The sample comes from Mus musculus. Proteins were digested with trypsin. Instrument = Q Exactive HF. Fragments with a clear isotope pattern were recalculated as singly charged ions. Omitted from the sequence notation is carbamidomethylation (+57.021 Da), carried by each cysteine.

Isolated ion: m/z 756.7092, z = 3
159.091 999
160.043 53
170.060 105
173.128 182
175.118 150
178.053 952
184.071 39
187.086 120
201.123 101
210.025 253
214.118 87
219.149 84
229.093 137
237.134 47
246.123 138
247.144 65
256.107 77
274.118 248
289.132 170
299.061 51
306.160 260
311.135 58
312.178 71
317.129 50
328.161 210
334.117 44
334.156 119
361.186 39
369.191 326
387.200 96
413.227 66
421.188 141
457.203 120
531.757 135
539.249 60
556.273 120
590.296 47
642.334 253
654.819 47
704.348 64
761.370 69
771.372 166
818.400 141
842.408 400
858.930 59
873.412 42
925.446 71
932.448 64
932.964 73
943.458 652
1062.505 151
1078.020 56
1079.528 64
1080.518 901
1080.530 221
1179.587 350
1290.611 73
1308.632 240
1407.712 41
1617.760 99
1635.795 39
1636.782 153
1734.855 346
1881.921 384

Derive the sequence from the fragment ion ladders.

The precursor appears at m/z 756.7092 with charge 3+; its neutral mass is 2267.106 Da.

Reading the y ions from the C-terminus, with water plus a proton (19.018) as the start:
y1 175.118: +156.100 = R
y2 312.178: +137.060 = H
y3 413.227: +101.049 = T
y5 642.334: +229.107 = a gap that could be Q + T
y6 771.372: +129.038 = a mass that would fit E
y7 842.408: +71.036 = A
y8 943.458: +101.050 = T
y9 1080.518: +137.060 = H
y10 1179.587: +99.069 = V
y11 1308.632: +129.045 = E
y12 1407.712: +99.080 = V
y14 1635.795: +228.083 = a gap that could be M + P, or N + N
y15 1734.855: +99.060 = V
y16 1881.921: +147.066 = F
From the last y ion up to MH+: 386.19 = residues left unassigned

The b ions, taken from the N-terminus, build up from a proton (1.007):
b2 201.123: +200.116 = a gap that could be L/I + S, or T + V
b3 387.200: +186.077 = W

From these steps alone: <200.116>WFV<228.083>VEVHTA<129.038><229.107>THR.

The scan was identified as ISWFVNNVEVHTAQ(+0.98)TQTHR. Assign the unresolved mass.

Gap 200.116 -> IS (200.116)
Gap 228.083 -> NN (228.086)
Gap 129.038 -> Q(+0.98) (129.043)
Gap 229.107 -> TQ (229.106)
Its calculated mass is 2267.108 Da, and the precursor gives 2267.106.

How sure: 95%
Assignments: imm(W) at 159.091; a2 at 173.128; y1 at 175.118; b2 at 201.123; VN internal at 214.118; FV-CO internal at 219.149; NN internal at 229.093; VH internal at 237.134; SW-CO internal at 246.123; FV internal at 247.144; SW-H2O internal at 256.107; SW internal at 274.118; WF-CO internal at 306.160; y2 at 312.178; VNN internal at 328.161; WF internal at 334.156; FVN internal at 361.186; b3-H2O at 369.191; b3 at 387.200; y3 at 413.227; SWF internal at 421.188; NNVE internal at 457.203; y9-H2O^2+ at 531.757; y10^2+ at 590.296; y5 at 642.334; y11^2+ at 654.819; y12^2+ at 704.348; y13^2+ at 761.370; y6 at 771.372; y14^2+ at 818.400; y7 at 842.408; y15-H2O^2+ at 858.930; y8-H2O at 925.446; y16-H2O^2+ at 932.448; y16-NH3^2+ at 932.964; y8 at 943.458; y9-H2O at 1062.505; y18^2+ at 1078.020; y9 at 1080.518; y10 at 1179.587; y11-H2O at 1290.611; y11 at 1308.632; y12 at 1407.712; y14-H2O at 1617.760; y14 at 1635.795; y15 at 1734.855; y16 at 1881.921